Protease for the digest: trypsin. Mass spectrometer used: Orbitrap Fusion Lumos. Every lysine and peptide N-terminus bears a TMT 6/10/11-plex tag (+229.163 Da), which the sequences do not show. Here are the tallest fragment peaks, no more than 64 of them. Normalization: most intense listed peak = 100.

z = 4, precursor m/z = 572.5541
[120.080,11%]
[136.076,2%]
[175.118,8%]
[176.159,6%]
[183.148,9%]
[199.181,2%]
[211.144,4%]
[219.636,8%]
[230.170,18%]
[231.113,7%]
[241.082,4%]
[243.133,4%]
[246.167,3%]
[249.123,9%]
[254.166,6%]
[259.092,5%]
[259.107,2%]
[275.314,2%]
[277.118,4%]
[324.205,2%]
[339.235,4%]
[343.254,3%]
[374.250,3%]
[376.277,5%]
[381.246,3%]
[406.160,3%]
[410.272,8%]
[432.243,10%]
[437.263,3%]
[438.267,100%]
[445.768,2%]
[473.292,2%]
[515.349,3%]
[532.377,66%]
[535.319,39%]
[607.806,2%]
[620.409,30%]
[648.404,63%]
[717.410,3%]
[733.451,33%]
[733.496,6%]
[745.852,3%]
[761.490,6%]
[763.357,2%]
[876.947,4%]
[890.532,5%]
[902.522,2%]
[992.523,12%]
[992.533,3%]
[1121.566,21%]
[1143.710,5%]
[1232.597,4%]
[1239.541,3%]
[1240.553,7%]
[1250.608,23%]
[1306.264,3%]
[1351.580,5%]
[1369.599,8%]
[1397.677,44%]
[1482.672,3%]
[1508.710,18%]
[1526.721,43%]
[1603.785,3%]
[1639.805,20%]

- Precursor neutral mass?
  2286.187 Da, the result of (m/z minus 1.00728) times 4.

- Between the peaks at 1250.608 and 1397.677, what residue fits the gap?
  Observed 147.069, residue mass 147.068, matched to phenylalanine (F).

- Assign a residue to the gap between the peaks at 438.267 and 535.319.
  The gap is 97.052, which matches proline (P), residue mass 97.053.

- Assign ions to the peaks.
  175.118 -> y1 | 532.377 -> y2 | 324.205 -> y3 2+ | 432.243 -> y5 2+ | 992.523 -> y6 | 1121.566 -> y7 | 1250.608 -> y8 | 1397.677 -> y9 | 1526.721 -> y10 | 1639.805 -> y11 | 876.947 -> y12 2+ | 438.267 -> b2 | 219.636 -> b2 2+ | 535.319 -> b3 | 648.404 -> b4 | 761.490 -> b5 | 381.246 -> b5 2+ | 890.532 -> b6 | 445.768 -> b6 2+ | 515.349 -> y2-NH3 | 717.410 -> y4-NH3 | 1232.597 -> y8-H2O | 1508.710 -> y10-H2O | 339.235 -> a1 | 410.272 -> a2 | 620.409 -> a4 | 733.496 -> a5 | 183.148 -> internal PL-CO | 211.144 -> internal PL | 241.082 -> internal EE-H2O | 243.133 -> internal IE | 249.123 -> internal EF-CO | 259.092 -> internal EE | 259.107 -> internal EF-H2O | 277.118 -> internal EF | 406.160 -> internal EFE | 473.292 -> internal DK | 120.080 -> immonium F | 230.170 -> tag ion

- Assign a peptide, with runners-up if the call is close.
  * HAPLIEFEEEESDKR (prob. 99%)

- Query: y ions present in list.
  y1, y2, y3, y5, y6, y7, y8, y9, y10, y11 and y12.

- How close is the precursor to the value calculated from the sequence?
  That is an error of -1.1 ppm, since the calculated m/z is 572.5547.

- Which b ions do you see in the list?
  b2, b3, b4, b5 and b6.

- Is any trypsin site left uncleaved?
  1, namely after K14.